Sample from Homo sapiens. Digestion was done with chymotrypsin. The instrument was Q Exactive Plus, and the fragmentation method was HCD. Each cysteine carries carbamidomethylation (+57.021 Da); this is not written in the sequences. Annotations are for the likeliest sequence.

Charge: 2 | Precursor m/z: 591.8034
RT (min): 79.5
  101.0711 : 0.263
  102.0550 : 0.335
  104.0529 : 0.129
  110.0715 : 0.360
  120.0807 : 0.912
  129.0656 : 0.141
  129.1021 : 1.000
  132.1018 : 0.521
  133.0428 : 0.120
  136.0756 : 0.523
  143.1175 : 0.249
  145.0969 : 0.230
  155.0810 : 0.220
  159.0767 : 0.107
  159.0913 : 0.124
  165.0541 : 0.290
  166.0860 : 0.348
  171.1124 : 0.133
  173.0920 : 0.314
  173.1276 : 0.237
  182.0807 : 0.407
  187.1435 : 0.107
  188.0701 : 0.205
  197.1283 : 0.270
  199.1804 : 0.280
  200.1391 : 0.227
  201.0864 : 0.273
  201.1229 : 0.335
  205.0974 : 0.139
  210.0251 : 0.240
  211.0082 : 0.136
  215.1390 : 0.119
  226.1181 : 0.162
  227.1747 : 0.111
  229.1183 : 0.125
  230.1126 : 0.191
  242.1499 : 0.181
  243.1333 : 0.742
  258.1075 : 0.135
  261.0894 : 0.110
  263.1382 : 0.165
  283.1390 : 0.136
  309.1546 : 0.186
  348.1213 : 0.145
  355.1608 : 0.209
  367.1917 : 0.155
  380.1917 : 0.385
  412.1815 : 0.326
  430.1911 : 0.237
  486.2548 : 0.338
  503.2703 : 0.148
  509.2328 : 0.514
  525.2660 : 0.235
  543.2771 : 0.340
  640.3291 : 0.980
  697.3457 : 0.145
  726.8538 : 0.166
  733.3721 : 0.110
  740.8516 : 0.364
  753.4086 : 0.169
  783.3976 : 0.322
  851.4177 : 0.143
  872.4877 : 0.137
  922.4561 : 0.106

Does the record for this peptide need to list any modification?
Modifications to report: none.

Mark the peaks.
y_1 +L at 132.1018, y_5 at 486.2548, y_8 +LPG at 753.4086, b_2 +TA at 173.0920, b_3 +G at 230.1126, b_5 +AE at 430.1911, b_6 +L at 543.2771, b_7 +P at 640.3291, b_8 +G at 697.3457, b_10 +PG at 851.4177, b_11 +A at 922.4561, y_2-H2O at 243.1333, b_2-H2O at 155.0810, b_4-H2O at 283.1390, b_5-H2O at 412.1815, b_6-H2O at 525.2660, a_2 at 145.0969, internal PGA at 226.1181, internal GAE at 258.1075, internal PGPG at 309.1546, internal PGAE at 355.1608, internal PGPGA at 380.1917, internal PGPGAE at 509.2328, E immonium at 102.0550

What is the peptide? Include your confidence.
TAGAELPGPGAEL (prob. 99%)